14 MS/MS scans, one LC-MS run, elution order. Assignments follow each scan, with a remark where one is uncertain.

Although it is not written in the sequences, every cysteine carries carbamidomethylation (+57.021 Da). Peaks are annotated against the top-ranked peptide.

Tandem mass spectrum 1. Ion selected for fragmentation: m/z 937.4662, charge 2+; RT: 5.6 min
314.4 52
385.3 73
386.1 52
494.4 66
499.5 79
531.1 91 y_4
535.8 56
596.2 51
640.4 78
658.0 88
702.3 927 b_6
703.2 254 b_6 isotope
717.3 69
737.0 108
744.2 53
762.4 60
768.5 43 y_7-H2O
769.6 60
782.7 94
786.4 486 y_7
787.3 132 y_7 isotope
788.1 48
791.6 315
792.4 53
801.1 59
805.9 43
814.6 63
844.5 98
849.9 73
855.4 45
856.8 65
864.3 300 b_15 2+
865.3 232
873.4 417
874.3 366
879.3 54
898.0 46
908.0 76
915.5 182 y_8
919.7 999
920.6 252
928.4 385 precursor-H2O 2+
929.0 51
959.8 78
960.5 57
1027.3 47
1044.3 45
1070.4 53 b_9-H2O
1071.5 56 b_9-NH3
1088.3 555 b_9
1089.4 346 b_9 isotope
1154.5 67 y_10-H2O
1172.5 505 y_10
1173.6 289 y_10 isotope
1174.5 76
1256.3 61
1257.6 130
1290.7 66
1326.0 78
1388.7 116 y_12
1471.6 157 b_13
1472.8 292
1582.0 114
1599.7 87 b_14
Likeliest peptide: AREETDKEEPASKQQK
Reliability: 90%
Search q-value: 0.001

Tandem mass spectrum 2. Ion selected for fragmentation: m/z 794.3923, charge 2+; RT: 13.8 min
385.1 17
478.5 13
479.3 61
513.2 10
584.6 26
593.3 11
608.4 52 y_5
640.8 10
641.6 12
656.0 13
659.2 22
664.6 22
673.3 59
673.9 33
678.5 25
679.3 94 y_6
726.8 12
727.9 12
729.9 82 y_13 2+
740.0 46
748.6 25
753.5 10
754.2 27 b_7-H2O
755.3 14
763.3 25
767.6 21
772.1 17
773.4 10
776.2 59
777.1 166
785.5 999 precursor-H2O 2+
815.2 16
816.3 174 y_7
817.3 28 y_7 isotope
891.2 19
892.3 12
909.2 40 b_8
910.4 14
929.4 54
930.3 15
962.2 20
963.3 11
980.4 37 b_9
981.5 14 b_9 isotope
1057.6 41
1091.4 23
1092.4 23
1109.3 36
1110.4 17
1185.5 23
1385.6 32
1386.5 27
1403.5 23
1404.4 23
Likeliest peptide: ESSLLNQHACAVMK
Reliability: 55%

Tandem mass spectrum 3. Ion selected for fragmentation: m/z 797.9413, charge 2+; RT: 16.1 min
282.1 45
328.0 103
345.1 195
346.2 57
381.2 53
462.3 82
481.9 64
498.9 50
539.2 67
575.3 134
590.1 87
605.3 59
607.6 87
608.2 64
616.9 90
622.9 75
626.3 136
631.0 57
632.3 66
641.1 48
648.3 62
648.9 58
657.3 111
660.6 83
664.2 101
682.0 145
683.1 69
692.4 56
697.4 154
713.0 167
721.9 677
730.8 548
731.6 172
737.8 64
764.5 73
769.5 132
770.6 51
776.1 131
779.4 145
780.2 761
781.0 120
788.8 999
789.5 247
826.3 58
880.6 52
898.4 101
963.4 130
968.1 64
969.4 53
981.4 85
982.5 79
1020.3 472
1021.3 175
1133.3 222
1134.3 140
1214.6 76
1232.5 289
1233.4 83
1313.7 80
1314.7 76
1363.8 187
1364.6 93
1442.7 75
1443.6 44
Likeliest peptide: unassigned

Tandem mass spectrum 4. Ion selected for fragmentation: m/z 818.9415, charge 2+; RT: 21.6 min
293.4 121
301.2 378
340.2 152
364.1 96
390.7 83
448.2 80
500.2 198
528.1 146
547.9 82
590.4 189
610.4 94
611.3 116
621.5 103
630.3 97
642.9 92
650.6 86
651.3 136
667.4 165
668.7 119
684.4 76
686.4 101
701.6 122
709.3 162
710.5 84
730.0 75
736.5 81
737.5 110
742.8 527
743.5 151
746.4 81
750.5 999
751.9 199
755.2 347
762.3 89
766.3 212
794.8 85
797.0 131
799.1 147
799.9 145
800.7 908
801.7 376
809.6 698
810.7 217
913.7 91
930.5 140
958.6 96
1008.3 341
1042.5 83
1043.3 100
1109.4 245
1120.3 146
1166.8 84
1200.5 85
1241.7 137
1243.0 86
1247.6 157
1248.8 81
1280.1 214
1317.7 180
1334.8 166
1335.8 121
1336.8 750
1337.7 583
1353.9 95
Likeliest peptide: none found

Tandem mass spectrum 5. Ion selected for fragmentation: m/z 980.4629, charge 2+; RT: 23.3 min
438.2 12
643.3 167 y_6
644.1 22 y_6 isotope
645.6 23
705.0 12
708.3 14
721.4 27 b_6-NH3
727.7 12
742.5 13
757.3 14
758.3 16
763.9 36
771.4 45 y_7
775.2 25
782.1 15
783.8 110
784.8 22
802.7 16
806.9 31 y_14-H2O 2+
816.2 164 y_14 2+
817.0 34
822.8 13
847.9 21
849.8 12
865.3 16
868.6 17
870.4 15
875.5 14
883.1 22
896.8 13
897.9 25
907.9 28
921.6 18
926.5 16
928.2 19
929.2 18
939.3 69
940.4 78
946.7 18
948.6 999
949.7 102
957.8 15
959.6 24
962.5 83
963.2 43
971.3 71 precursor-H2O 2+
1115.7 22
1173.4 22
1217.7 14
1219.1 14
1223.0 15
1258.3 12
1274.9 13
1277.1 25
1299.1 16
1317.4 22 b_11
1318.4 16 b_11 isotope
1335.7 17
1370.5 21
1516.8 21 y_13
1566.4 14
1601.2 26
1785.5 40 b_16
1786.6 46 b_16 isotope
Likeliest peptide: ITDNM[Oxidation]FCAGYKPGEGKR
Reliability: 90%
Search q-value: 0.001

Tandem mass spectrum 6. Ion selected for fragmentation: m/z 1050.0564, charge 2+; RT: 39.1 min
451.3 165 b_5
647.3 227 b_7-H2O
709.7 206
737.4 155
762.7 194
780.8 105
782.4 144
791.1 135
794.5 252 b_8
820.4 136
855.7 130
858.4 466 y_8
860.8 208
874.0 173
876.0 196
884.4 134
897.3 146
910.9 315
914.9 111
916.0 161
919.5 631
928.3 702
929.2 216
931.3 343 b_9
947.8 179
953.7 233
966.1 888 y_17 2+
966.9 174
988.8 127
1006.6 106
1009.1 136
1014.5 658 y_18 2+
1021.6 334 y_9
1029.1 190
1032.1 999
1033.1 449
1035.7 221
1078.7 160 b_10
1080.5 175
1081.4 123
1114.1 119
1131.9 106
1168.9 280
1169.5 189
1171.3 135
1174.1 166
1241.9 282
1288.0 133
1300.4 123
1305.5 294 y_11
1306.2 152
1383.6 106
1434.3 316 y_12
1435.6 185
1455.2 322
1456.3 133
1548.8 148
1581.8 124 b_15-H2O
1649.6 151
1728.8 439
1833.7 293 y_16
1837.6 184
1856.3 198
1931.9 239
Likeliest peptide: APPNATLEHFYLTSGKQPK
Reliability: 99%
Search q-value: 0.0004

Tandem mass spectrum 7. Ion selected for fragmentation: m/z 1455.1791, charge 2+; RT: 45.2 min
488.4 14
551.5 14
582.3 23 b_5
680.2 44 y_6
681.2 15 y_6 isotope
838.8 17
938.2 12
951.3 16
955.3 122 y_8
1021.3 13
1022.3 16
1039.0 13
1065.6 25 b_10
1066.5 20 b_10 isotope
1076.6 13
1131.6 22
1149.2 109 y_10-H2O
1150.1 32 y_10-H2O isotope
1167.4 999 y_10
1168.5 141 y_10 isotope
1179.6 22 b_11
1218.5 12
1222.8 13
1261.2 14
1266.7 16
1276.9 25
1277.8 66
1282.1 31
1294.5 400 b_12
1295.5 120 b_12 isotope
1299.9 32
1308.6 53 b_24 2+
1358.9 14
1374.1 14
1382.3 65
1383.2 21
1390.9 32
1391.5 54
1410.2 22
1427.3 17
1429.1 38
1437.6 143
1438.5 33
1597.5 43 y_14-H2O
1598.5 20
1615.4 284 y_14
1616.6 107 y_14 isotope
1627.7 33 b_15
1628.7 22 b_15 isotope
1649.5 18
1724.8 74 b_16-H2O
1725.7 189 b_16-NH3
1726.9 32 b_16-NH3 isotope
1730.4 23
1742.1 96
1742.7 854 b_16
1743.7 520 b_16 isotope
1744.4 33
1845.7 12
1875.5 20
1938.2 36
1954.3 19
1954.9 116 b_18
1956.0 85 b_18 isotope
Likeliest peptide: RAKPEGALQNNDGLYDPDCDESGLFK
Reliability: 99%
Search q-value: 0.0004

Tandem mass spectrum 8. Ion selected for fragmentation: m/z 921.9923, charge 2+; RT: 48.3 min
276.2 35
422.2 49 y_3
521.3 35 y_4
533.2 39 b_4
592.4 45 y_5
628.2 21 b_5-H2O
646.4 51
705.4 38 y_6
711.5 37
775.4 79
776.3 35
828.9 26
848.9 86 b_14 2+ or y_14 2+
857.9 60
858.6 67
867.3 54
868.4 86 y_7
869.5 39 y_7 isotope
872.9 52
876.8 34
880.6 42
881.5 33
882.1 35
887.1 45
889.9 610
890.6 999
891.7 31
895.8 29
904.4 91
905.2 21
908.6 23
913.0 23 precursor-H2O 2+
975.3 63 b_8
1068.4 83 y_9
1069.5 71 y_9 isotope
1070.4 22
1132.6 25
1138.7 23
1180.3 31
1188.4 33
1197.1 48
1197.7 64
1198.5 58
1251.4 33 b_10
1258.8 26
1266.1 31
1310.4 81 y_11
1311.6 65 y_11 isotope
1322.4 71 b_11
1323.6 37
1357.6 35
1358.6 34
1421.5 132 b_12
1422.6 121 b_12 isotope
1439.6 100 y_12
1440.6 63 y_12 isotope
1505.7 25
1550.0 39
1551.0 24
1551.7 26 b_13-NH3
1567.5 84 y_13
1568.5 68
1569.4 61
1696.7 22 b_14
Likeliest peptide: M[Oxidation]KQELEAEYLAVFKK
Reliability: 98%
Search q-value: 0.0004

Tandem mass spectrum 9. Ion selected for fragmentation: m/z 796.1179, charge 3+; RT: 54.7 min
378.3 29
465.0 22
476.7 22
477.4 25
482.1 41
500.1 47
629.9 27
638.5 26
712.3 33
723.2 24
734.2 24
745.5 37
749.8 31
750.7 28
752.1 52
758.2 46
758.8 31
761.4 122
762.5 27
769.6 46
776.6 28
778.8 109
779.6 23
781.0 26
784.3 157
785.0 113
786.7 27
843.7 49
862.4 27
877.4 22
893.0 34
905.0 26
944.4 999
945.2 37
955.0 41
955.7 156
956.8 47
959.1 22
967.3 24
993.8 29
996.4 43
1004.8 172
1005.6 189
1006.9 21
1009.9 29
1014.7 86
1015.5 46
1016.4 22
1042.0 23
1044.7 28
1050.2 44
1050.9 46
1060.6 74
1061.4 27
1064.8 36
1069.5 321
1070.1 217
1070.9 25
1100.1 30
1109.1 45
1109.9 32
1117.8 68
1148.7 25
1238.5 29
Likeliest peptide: none found

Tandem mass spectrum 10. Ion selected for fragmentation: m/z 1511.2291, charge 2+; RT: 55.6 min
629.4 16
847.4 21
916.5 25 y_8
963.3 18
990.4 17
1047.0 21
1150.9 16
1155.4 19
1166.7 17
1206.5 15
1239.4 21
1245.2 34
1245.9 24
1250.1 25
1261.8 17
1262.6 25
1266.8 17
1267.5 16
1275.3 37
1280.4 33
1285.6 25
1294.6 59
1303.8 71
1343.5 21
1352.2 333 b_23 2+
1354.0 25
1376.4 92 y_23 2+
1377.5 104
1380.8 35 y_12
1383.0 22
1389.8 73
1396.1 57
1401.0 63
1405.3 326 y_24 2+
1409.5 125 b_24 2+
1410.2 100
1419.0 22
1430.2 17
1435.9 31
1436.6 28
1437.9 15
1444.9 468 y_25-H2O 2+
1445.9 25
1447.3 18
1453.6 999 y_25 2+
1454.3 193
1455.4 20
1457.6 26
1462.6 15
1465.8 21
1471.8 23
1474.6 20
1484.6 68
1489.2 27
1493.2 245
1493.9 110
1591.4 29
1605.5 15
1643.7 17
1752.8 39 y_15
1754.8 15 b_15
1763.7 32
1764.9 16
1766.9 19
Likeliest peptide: DPGSKKDYSQYEENITHLQEQIVDGK
Reliability: 90%
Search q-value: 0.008

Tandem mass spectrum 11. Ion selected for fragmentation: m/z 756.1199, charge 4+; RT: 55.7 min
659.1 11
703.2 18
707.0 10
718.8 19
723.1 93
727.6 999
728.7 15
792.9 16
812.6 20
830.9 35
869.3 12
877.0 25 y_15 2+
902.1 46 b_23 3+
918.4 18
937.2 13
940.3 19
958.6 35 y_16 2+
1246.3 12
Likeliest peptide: DPGSKKDYSQYEENITHLQEQIVDGK
Reliability: 90%
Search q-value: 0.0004

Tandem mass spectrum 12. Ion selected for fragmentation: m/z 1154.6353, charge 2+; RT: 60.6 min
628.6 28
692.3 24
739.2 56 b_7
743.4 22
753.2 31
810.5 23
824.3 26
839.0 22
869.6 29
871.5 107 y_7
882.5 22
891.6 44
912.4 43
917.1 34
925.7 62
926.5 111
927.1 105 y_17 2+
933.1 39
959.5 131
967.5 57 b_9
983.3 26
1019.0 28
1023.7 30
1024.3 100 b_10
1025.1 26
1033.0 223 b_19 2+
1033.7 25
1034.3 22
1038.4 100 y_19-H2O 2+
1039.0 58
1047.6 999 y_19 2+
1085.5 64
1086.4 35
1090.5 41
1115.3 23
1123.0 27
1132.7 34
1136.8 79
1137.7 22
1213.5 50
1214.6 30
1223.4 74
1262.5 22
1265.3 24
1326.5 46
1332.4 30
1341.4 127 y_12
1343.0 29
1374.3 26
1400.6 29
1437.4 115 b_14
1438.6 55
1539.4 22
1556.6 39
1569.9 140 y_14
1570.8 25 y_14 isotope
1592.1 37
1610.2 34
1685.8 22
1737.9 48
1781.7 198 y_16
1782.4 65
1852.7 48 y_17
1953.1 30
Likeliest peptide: VDIKAPDVEGQGLDWSLKIPK
Reliability: 90%
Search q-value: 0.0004

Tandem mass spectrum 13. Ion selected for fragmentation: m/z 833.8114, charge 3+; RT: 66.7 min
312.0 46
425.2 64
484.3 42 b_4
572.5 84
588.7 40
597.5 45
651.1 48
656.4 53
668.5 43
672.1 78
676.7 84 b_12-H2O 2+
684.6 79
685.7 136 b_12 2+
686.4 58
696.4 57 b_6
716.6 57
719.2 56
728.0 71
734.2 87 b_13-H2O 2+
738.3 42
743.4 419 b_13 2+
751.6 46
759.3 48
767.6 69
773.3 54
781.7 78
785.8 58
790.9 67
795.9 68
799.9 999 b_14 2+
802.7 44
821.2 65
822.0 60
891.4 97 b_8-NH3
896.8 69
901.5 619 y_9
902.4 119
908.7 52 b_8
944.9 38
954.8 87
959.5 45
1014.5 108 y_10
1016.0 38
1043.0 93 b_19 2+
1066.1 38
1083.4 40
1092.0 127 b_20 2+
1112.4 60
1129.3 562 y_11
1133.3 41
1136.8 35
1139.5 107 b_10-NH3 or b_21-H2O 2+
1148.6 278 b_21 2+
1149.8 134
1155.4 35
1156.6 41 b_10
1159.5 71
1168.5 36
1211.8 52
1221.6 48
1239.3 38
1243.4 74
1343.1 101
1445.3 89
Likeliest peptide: KQKVPDVLFTTIDLPTDATVIGK
Reliability: 99%
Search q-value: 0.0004

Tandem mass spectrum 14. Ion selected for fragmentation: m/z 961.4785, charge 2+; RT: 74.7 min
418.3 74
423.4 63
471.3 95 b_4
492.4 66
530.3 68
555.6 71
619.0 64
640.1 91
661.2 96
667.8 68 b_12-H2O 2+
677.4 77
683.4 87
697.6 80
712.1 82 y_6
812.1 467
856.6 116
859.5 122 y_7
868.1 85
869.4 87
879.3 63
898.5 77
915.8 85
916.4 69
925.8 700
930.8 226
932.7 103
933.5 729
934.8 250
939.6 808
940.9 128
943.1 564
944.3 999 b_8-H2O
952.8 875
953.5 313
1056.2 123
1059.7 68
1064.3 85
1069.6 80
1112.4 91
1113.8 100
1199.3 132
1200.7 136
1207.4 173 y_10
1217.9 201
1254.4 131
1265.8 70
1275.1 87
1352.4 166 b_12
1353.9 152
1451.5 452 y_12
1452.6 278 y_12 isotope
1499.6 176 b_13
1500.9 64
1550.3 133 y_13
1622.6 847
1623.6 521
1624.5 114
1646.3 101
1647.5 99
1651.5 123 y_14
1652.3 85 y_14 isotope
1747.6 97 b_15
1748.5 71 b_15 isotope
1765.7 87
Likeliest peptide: NRTVPFCSTFAAFFTR
Reliability: 95%
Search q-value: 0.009

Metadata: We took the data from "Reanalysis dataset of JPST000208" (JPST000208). The biological source of the sample is Homo sapiens. Recorded for this sample: material: cultured cells; health: colorectal cancer; mixed cell lines: SW480 (non-metastatic) and SW620 (metastatic). Protein cleavage by trypsin. Data were collected on LTQ Orbitrap Velos. Fragment m/z values are accurate only to about 0.5.